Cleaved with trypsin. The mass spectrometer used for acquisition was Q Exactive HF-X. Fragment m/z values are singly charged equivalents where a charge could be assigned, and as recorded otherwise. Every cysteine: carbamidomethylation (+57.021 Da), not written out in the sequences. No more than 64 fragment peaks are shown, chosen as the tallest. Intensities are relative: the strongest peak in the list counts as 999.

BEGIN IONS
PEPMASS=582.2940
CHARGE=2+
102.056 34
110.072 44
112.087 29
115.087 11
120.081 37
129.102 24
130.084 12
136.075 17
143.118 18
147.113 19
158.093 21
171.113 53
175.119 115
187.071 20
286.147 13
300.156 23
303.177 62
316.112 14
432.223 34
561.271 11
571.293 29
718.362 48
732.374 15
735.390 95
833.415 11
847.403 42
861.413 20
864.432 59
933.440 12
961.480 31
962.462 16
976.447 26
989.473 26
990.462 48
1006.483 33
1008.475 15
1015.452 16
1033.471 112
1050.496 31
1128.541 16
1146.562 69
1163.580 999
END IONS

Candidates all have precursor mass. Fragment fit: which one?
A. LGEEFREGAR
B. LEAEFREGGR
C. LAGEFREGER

A

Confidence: firm
Annotated peaks: imm. E at 102.056; imm. R-NH3 at 112.087; imm. F at 120.081; a2 at 143.118; y1-NH3 at 158.093; b2 at 171.113; y1 at 175.119; b3 at 300.156; y3 at 303.177; int(GEE) at 316.112; y4 at 432.223; y5-NH3 at 571.293; y6-NH3 at 718.362; b6 at 732.374; y6 at 735.390; a7 at 833.415; y7-NH3 at 847.403; b7 at 861.413; y7 at 864.432; a9 at 961.480; y8-NH3 at 976.447; b9 at 989.473; y9-NH3 at 1033.471; y9 at 1050.496; p at 1163.580